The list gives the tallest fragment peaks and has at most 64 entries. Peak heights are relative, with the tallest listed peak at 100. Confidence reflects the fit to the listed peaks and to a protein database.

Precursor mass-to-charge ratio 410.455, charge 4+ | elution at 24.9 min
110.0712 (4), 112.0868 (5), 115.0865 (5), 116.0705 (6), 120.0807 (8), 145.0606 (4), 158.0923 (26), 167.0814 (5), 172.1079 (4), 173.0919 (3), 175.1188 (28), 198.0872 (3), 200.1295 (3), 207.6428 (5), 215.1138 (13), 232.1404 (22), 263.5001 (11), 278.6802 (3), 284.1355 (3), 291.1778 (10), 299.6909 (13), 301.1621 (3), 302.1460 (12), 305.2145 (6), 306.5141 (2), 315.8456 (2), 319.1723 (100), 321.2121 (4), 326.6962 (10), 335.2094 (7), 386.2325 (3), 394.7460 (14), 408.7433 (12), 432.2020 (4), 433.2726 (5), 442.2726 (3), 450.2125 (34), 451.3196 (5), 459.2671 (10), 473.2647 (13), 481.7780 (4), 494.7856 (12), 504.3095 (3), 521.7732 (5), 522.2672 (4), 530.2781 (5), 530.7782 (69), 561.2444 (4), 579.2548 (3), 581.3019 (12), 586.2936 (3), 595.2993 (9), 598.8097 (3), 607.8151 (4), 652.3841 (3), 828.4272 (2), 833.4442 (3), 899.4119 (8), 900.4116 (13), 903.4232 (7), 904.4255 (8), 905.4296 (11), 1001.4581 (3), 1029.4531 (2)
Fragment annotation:
| m/z | ion |
|---|---|
| 175.1188 | y1 +R |
| 232.1404 | y2 +G |
| 319.1723 | y3 +S |
| 450.2125 | y4 +M |
| 579.2548 | y5 +E |
| 442.2726 | b1 +[+304.2071]-H |
| 299.6909 | b2 2+ +R |
| 200.1295 | b2 3+ |
| 335.2094 | b3 2+ +A |
| 408.7433 | b4 2+ +F |
| 473.2647 | b5 2+ +E |
| 315.8456 | b5 3+ |
| 530.7782 | b6 2+ +D |
| 595.2993 | b7 2+ +E |
| 158.0923 | y1-NH3 |
| 215.1138 | y2-NH3 |
| 301.1621 | y3-H2O |
| 302.1460 | y3-NH3 |
| 432.2020 | y4-H2O |
| 561.2444 | y5-H2O |
| 291.1778 | b2-NH3 2+ |
| 652.3841 | b3-NH3 |
| 326.6962 | b3-NH3 2+ |
| 521.7732 | b6-H2O 2+ |
| 522.2672 | b6-NH3 2+ |
| 586.2936 | b7-H2O 2+ |
| 145.0606 | int SG |
| 110.0712 | imm(H) |
| 112.0868 | imm(R-NH3) |
| 120.0807 | imm(F) |
| 305.2145 | whole tag |
Candidates, best first:
#1 [+304.2071]-HRAFEDEMSGR (99%)
Formula: C62[13C]7H108N20[15N]2O22S
Theoretical neutral mass: 1637.7905 Da
Share of listed intensity explained: 70%
Bonds covered: 10 of 10
Protein: Spectrin beta chain, non-erythrocytic 1 (Sptbn1, Q62261)
Protein positions: 680-690
Species: Mus musculus
Measured neutral mass: 1637.791 Da
Order not fixed by the main ion series: none

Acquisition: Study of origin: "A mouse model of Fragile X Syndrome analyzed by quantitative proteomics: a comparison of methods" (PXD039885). The sample is from Mus musculus. Recorded for this sample: material: cerebellum; tmt mix: wild type and Fmr1 knockout. Digest: trypsin. Instrument = Orbitrap Eclipse; fragmentation = HCD.